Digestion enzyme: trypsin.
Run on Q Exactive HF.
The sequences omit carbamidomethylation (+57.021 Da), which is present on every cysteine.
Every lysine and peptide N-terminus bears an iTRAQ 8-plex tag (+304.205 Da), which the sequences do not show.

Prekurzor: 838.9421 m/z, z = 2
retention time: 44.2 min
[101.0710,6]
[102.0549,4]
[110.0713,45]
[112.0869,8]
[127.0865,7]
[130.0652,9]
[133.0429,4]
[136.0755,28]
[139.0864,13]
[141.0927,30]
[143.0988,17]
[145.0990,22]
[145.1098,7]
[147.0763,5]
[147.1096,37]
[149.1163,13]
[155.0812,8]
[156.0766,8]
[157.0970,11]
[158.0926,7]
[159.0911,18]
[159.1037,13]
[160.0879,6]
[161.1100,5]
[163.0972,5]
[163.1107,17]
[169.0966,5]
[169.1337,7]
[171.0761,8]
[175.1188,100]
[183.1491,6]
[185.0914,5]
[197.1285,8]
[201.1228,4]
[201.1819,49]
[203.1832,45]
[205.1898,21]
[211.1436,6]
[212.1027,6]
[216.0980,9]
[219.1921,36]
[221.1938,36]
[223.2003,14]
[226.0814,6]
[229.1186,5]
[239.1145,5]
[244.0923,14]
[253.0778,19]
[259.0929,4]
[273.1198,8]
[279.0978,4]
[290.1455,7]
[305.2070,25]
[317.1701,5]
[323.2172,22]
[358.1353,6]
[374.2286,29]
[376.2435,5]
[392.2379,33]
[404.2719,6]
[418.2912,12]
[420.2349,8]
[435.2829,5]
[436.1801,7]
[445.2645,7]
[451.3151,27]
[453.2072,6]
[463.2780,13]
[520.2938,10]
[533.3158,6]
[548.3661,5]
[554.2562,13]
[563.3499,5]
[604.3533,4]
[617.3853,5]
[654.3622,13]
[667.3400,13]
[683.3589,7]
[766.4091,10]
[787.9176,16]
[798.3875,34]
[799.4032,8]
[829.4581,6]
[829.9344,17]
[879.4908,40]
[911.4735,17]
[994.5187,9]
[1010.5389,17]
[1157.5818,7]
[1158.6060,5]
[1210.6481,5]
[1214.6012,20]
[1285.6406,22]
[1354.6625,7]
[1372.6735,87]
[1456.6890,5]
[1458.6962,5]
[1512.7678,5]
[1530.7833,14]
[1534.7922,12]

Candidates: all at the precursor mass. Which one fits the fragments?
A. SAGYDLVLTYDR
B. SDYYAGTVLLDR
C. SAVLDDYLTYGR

A

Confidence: 99%
Identified fragments: [(175.1188, "y1"), (879.4908, "y7"), (798.3875, "b5"), (392.2379, "b1"), (136.0755, "imm(Y)"), (1285.6406, "y11"), (1214.6012, "y10"), (911.4735, "b6"), (829.9344, "precursor-H2O²⁺"), (1010.5389, "b7"), (667.3400, "y5"), (463.2780, "b2"), (554.2562, "y4"), (766.4091, "y6"), (994.5187, "y8"), (273.1198, "y2-NH3"), (112.0869, "imm(R-NH3)"), (683.3589, "b4"), (158.0926, "y1-NH3"), (436.1801, "y3-NH3"), (445.2645, "b2-H2O"), (290.1455, "y2"), (1157.5818, "y9"), (453.2072, "y3"), (435.2829, "a2")]